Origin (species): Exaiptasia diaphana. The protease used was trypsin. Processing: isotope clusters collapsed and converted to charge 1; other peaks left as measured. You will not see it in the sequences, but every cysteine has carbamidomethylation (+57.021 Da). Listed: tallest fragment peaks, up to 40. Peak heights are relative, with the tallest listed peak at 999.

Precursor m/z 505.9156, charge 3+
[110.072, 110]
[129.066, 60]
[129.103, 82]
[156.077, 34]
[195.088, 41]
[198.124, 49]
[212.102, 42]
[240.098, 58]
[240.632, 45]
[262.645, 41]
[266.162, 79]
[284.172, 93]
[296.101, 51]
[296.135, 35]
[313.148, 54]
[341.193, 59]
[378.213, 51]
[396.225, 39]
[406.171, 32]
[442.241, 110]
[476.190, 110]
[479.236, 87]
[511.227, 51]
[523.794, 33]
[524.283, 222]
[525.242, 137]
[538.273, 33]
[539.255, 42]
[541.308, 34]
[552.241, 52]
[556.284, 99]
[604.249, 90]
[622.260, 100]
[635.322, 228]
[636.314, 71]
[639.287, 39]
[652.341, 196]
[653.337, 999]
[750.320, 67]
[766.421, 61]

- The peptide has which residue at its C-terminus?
  That is lysine (K).

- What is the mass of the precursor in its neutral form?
  The m/z less the proton mass (1.00728), all multiplied by 3, is 1514.725 Da.

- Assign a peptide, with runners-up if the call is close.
  KS[Phospho]PTQQLPNTGHK [0.99]

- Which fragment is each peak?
  y6 = 653.337 | y6-H2O = 635.322 | b5-H3PO4 = 524.283 | b6-H3PO4 = 652.341 | b4-H2O = 476.190 | y4 = 442.241 | immonium H = 110.072 | b5 = 622.260 | y5 = 556.284 | y2 = 284.172 | b5-H2O = 604.249 | y1-H2O = 129.103 | y2-H2O = 266.162 | y6-NH3 = 636.314 | b6 = 750.320 | y7 = 766.421 | y3 = 341.193 | internal-PNT = 313.148 | b2 = 296.101 | b2-H3PO4 = 198.124 | y5-NH3 = 539.255 | internal-PN = 212.102 | internal-GH = 195.088 | b5-H3PO4^2 = 262.645 | b4-H3PO4 = 396.225 | internal-TGH = 296.135 | y5-H2O = 538.273

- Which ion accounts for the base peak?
  The m/z 653.337 peak is y6, meaning the last 6 residues (PNTGHK), charge 1+.